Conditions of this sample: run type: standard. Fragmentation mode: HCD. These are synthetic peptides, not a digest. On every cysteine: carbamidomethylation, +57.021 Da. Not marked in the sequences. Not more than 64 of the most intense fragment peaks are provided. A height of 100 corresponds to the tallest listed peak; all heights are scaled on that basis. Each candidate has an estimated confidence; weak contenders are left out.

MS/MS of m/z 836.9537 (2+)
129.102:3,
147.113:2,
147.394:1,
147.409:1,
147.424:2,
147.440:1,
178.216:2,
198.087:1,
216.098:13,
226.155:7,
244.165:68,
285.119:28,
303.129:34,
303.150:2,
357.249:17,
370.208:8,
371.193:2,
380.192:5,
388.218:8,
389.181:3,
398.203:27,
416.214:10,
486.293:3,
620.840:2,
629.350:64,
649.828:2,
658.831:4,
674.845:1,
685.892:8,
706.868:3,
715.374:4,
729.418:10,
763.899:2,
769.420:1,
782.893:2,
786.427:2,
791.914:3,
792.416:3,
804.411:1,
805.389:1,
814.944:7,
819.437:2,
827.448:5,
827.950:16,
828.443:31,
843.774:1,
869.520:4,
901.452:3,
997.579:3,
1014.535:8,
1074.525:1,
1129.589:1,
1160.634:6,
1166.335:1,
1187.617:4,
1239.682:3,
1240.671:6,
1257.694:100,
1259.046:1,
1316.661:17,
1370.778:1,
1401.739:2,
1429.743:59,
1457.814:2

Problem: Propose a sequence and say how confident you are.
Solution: TNSIPYQNRIELPK
Assignment confidence: 99%

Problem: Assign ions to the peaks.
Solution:
147.113,y1+
244.165,y2+
357.249,y3+
486.293,y4+
869.520,y7+
997.579,y8+
1160.634,y9+
1257.694,y10+
629.350,y10++
1370.778,y11+
685.892,y11++
1457.814,y12+
786.427,y13++
216.098,b2+
303.129,b3+
416.214,b4+
1074.525,b9+
1187.617,b10+
1316.661,b11+
658.831,b11++
1429.743,b12+
715.374,b12++
763.899,b13++
129.102,y1-H2O+
226.155,y2-H2O+
1239.682,y10-H2O+
1240.671,y10-NH3+
620.840,y10-NH3++
198.087,b2-H2O+
285.119,b3-H2O+
398.203,b4-H2O+
649.828,b11-H2O++
706.868,b12-NH3++
388.218,a4+
1401.739,a12+
827.950,precursor-H2O++
828.443,precursor-NH3++
389.181,int PYQ

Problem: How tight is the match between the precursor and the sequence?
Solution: theoretical_mz=836.9545; error=-0.9 ppm.

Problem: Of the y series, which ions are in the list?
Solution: y1, y2, y3, y4, y7, y8, y9, y10, y11, y12 and y13.